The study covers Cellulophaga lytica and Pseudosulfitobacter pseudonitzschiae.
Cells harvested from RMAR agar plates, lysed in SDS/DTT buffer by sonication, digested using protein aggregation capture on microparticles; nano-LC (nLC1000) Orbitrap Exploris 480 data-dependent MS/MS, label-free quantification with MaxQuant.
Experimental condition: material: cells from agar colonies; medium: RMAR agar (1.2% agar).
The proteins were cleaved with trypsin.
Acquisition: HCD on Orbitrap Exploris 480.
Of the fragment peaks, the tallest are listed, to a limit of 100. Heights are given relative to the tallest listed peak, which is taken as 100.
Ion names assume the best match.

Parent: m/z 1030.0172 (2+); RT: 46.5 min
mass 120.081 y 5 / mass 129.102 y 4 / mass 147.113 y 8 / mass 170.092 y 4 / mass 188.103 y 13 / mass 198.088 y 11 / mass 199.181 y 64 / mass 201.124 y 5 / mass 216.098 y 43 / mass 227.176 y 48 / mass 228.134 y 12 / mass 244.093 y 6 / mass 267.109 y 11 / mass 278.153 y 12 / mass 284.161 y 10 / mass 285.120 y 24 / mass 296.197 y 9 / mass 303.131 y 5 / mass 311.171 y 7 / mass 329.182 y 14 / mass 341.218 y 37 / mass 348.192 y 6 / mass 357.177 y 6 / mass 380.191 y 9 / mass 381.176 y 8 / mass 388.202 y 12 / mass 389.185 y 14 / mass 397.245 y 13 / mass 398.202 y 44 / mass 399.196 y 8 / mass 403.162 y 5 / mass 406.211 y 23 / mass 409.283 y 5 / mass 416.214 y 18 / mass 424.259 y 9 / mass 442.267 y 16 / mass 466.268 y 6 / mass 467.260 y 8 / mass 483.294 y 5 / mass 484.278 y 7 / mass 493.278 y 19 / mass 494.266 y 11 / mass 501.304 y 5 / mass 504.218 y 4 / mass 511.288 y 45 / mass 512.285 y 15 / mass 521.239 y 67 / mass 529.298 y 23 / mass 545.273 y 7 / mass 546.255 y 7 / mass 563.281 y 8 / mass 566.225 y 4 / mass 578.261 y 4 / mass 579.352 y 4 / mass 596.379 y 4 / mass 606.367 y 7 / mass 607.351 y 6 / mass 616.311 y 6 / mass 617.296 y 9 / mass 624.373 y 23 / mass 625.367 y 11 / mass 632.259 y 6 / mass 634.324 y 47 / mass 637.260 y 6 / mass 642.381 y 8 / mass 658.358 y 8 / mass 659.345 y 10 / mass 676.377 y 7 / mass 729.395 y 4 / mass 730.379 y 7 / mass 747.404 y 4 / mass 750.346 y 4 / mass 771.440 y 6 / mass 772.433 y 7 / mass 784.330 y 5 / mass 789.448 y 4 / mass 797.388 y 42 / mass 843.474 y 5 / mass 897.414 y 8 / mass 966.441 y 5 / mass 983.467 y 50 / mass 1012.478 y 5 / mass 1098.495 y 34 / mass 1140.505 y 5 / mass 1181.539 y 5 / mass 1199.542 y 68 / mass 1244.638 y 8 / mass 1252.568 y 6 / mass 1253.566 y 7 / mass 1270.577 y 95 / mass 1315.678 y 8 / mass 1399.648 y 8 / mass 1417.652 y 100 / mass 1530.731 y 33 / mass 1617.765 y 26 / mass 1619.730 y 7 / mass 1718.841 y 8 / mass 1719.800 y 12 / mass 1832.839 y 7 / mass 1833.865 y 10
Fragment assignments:
147.113 y1
278.153 y2
406.211 y3
521.239 y4
634.324 y5
797.388 y6
983.467 y7
1098.495 y8
1199.542 y9
1270.577 y10
1417.652 y11
1530.731 y12
1617.765 y13
1832.839 y15
227.176 b2
341.218 b3
442.267 b4
529.298 b5
642.381 b6
789.448 b7
129.102 y1-H2O
388.202 y3-H2O
389.185 y3-NH3
616.311 y5-H2O
617.296 y5-NH3
966.441 y7-NH3
1181.539 y9-H2O
1252.568 y10-H2O
1399.648 y11-H2O
424.259 b4-H2O
511.288 b5-H2O
624.373 b6-H2O
771.440 b7-H2O
1244.638 b11-H2O
199.181 a2
501.304 a5
188.103 internal-NT-CO
198.088 internal-NT-H2O
201.124 internal-SL
216.098 internal-NT
228.134 internal-IN
244.093 internal-DQ
285.120 internal-NTS-H2O
303.131 internal-NTS
311.171 internal-INT-H2O
329.182 internal-INT
348.192 internal-SLF
357.177 internal-IDQ
403.162 internal-TDW
416.214 internal-INTS
566.225 internal-TDWY
578.261 internal-DWYI
120.081 immonium F
1253.566 y10-H2O M+1
Sequence: IINTSLFATDWYIDQMK
Est. probability: 99%
Mods: none
Molecular formula: C95H143N21O28S
Error: +3.2 ppm
Bonds covered: 15 of 16